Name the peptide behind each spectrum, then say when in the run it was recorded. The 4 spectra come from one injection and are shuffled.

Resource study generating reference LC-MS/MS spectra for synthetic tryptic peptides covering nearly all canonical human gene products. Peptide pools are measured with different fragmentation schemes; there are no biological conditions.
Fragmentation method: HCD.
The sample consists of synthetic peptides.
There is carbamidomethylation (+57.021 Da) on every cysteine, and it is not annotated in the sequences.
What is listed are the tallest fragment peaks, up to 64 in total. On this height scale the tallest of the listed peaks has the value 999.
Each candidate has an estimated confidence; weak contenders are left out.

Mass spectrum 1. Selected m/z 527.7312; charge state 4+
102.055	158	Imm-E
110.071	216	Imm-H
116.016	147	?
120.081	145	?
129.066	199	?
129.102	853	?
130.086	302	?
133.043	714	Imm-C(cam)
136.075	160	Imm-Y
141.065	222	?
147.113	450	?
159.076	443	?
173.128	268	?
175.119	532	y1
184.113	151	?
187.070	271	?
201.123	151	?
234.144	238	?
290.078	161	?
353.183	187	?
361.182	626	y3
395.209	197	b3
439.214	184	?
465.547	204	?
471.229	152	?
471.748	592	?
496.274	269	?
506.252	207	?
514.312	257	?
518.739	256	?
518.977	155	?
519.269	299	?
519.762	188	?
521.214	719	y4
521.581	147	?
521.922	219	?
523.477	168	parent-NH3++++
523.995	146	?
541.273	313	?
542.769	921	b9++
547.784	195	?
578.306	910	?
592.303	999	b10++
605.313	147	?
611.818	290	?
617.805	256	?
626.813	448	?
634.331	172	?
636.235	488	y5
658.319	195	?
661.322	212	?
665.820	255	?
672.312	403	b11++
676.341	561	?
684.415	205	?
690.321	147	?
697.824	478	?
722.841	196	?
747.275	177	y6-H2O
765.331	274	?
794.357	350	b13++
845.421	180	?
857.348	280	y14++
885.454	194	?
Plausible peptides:
- RTHSGERPYVCEDCGER, very high
tR = 14.2 min

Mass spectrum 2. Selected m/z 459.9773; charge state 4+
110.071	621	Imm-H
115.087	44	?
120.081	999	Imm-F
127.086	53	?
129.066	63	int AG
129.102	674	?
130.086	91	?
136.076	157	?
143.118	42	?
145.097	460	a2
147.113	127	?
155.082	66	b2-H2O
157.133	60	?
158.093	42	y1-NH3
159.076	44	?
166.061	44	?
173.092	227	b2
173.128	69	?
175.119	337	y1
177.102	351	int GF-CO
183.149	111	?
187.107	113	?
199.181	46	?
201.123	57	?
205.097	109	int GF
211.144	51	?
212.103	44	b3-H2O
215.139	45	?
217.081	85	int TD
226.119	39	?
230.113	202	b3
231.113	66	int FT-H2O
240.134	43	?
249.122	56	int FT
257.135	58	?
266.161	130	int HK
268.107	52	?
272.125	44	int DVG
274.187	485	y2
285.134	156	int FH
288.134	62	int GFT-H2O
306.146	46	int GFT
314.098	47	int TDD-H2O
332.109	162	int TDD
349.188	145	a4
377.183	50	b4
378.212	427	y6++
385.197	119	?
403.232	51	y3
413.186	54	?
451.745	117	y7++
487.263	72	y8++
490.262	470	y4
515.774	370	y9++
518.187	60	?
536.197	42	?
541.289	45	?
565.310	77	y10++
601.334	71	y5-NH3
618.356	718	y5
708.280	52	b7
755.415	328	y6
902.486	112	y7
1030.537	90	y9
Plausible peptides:
- TAGFTDDVGAFHKSEVR, very high
tR = 28.4 min

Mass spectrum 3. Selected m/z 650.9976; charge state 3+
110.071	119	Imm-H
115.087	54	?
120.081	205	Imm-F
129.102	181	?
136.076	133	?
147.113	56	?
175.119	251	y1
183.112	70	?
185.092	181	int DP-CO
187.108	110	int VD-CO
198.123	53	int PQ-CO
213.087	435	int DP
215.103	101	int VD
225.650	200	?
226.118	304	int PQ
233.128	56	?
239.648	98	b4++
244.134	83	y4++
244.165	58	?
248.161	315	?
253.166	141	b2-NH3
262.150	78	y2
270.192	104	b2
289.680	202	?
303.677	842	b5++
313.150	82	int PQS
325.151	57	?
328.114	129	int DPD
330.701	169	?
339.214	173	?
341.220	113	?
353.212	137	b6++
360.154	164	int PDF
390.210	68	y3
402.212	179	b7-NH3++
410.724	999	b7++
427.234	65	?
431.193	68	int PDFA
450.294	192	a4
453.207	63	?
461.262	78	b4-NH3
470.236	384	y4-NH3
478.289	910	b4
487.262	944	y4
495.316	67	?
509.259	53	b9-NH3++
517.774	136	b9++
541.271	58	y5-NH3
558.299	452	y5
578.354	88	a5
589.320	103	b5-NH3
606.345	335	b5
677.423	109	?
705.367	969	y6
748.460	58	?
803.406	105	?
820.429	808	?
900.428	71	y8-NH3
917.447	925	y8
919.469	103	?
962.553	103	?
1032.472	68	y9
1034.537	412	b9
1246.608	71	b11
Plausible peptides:
- LRAHQVDVDPDFAPQSR, very high
tR = 27.2 min

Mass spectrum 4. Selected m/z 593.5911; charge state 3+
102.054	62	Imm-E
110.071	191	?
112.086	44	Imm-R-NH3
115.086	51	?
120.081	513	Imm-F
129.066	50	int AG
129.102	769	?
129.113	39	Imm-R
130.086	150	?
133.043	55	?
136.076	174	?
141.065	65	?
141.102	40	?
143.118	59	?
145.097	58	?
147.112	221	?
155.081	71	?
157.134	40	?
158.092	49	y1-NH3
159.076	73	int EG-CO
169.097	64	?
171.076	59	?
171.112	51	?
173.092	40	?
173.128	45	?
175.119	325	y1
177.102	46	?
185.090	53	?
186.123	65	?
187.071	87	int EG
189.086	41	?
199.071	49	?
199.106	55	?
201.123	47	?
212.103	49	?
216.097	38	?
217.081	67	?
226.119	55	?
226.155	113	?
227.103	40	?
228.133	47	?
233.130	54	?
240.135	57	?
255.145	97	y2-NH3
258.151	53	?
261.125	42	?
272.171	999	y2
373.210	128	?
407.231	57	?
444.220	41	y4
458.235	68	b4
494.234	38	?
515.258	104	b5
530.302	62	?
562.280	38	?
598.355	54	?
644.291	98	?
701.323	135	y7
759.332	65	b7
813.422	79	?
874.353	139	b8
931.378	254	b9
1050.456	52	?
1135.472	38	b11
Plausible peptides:
- TRAEGEDDGFGEAGDPR, very high
tR = 21.1 min